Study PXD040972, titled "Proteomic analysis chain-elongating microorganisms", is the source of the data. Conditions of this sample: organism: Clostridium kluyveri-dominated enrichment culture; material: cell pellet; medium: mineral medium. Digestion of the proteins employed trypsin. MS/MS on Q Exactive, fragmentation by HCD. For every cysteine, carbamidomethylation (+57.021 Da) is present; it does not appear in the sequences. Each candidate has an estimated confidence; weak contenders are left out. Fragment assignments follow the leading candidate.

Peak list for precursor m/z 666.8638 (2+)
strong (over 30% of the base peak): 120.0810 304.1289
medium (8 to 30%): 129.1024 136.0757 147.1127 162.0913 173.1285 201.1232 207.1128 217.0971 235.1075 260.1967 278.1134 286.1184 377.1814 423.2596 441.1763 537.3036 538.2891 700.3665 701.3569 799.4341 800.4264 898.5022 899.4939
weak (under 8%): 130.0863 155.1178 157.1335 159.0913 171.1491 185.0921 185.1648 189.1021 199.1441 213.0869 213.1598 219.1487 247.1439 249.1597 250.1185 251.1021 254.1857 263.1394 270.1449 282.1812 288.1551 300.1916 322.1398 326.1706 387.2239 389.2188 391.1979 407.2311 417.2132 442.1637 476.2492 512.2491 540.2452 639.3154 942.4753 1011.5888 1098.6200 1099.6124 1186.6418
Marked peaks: 147.1127 -> y1 | 260.1967 -> y2 | 423.2596 -> y3 | 537.3036 -> y4 | 700.3665 -> y5 | 799.4341 -> y6 | 898.5022 -> y7 | 1011.5888 -> y8 | 1098.6200 -> y9 | 235.1075 -> b2 | 322.1398 -> b3 | 129.1024 -> y1-H2O | 130.0863 -> y1-NH3 | 217.0971 -> b2-H2O | 304.1289 -> b3-H2O | 417.2132 -> b4-H2O | 207.1128 -> a2 | 171.1491 -> internal VV-CO | 173.1285 -> internal SI-CO | 185.1648 -> internal IV-CO | 199.1441 -> internal VV | 201.1232 -> internal SI | 213.1598 -> internal IV | 250.1185 -> internal YN-CO | 263.1394 -> internal VY | 270.1449 -> internal SSI-H2O | 278.1134 -> internal YN | 282.1812 -> internal SIV-H2O | 288.1551 -> internal SSI | 300.1916 -> internal SIV | 377.1814 -> internal VYN | 387.2239 -> internal SSIV | 391.1979 -> internal NYI | 441.1763 -> internal YNY | 476.2492 -> internal VVYN | 540.2452 -> internal VYNY | 120.0810 -> immonium F | 136.0757 -> immonium Y
Possible identities:
1) FSSIVVYNYIK (firm)
Share of listed intensity explained: 73%; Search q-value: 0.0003; Neutral mass: 1331.713 Da